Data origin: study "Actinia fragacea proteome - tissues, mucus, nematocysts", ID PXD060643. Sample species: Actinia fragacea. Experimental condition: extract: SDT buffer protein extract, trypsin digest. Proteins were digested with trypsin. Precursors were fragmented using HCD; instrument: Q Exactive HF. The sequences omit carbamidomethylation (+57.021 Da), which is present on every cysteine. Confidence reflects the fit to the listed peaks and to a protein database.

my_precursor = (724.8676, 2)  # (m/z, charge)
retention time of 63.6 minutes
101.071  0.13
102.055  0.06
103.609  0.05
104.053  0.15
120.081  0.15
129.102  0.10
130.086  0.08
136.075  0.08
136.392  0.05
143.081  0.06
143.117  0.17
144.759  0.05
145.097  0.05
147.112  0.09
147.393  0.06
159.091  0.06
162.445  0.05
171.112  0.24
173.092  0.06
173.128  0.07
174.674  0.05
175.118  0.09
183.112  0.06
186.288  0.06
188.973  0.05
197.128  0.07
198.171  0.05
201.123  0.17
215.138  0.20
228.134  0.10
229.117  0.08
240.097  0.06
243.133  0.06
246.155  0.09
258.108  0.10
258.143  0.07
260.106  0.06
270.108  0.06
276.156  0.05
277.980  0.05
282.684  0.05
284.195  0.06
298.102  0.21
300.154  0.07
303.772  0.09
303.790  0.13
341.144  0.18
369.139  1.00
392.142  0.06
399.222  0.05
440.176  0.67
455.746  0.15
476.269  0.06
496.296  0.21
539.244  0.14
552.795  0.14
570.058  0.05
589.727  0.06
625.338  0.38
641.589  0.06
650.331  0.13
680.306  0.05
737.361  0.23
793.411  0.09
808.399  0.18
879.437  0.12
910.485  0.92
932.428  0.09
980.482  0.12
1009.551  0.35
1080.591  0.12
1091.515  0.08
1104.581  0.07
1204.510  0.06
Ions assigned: [(175.12, "y1"), (246.16, "y2"), (496.30, "y4"), (625.34, "y5"), (910.49, "y7"), (455.75, "y7²⁺"), (1009.55, "y8"), (1080.59, "y9"), (298.10, "b3"), (369.14, "b4"), (440.18, "b5"), (539.24, "b6"), (270.11, "a3"), (341.14, "a4"), (143.08, "int. AA"), (143.12, "int. AV-CO"), (171.11, "int. AV"), (201.12, "int. VE-CO"), (229.12, "int. VE"), (258.11, "int. DAA"), (101.07, "imm. Q"), (102.06, "imm. E"), (159.09, "imm. W")]
Leading candidate: [-17.0265]-QDAAAVWVEHIAR (0.99)
Mods: cyclisation to pyroglutamate on the N-terminus; Monoisotopic mass: 1447.7208 Da; Explained intensity: 57%; Cleavages seen: 8 of 12; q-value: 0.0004; From protein: Uncharacterized protein LOC116293127 (LOC116293127, A0A6P8HN24); Residues: 156-168; Order not shown by the fragments: Q1-A3, W7-V8, H10-I11